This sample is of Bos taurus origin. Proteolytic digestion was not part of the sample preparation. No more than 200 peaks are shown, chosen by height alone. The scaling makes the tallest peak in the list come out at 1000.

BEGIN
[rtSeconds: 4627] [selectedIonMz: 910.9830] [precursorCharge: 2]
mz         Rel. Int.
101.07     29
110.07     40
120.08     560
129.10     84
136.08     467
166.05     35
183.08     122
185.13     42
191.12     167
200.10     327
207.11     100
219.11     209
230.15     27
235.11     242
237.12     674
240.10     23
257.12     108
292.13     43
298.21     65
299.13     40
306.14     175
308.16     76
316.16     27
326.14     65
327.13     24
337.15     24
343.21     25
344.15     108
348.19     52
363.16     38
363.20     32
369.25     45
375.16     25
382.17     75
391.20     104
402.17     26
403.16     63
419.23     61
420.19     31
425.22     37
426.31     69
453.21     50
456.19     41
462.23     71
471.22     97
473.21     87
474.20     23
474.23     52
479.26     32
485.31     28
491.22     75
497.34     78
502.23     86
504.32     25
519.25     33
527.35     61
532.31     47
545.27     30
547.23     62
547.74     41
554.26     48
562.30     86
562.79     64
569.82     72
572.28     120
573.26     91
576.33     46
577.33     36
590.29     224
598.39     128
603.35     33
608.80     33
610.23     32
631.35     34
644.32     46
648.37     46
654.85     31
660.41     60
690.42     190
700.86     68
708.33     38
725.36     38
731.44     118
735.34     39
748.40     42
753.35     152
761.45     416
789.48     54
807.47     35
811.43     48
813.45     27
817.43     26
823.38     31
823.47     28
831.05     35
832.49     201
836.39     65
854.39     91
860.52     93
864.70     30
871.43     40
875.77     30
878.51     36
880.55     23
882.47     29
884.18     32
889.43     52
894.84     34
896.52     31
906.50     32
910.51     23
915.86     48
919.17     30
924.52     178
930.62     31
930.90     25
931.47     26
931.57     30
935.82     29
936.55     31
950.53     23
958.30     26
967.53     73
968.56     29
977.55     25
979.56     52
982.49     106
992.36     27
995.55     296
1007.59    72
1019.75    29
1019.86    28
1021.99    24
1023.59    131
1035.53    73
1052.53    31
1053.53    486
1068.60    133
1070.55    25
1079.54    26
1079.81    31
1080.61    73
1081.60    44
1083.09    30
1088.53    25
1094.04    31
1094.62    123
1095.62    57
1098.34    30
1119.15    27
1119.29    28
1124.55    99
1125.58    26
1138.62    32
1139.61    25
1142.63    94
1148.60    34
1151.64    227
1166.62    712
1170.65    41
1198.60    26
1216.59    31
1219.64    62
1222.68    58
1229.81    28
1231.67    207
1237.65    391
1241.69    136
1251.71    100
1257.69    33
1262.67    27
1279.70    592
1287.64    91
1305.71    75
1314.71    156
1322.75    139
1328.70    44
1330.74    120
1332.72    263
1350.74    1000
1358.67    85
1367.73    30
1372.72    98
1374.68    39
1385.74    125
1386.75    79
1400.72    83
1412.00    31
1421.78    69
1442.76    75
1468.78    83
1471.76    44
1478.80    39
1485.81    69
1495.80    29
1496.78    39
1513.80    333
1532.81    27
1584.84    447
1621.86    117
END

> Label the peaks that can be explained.
- 1350.74: b13+
- 1166.62: b11+
- 237.12: y2+
- 1279.70: b12+
- 120.08: Imm-F
- 1053.53: b10+
- 136.08: Imm-Y
- 1584.84: b15+
- 1513.80: b14+
- 200.10: b2+
- 1332.72: b13-H2O+
- 235.11: SF internal
- 590.29: b6+
- 219.11: y2-H2O+
- 1231.67: y11+
- 306.14: AYA internal
- 753.35: b7+
- 1068.60: y10+
- 183.08: b2-NH3+
- 572.28: b6-H2O+
- 1330.74: y12+
- 1621.86: y15+
- 257.12: b3+
- 344.15: b4+
- 982.49: b9+
- 391.20: GSFV internal
- 1251.71: a12+
- 207.11: SF-CO internal
- 471.22: y4+
- 854.39: b8+
- 573.26: b6-NH3+
- 473.21: b5-H2O+
- 562.30: a6+
- 308.16: y3+
- 382.17: YAF internal
- 491.22: b5+
- 1035.53: b10-H2O+
- 1485.81: a14+
- 426.31: KALL internal
- 836.39: b8-H2O+
- 326.14: b4-H2O+
- 298.21: ALL internal
- 419.23: LAYA internal
- 348.19: LAY internal
- 453.21: y4-H2O+
- 811.43: y15++
- 369.25: ALLA internal
- 292.13: GSF internal
- 185.13: AL internal
- 748.40: b14-H2O++
- 735.34: b7-H2O+
- 1496.78: b14-NH3+
- 725.36: a7+
- 631.35: b12-H2O++
- 1148.60: b11-H2O+
- 1138.62: a11+
- 420.19: QGSF internal
- 1495.80: b14-H2O+
- 101.07: Imm-Q
- 230.15: TK internal
- 316.16: a4+
- 1262.67: b12-NH3+
- 1139.61: a11+ 13C
- 327.13: b4-NH3+
- 950.53: y9-NH3+
- 474.20: b5-NH3+
- 240.10: b3-NH3+

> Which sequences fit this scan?
AQGSFVYTKALLAYAFA, probability 99%

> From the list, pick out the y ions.
y2, y3, y4, y10, y11, y12 and y15.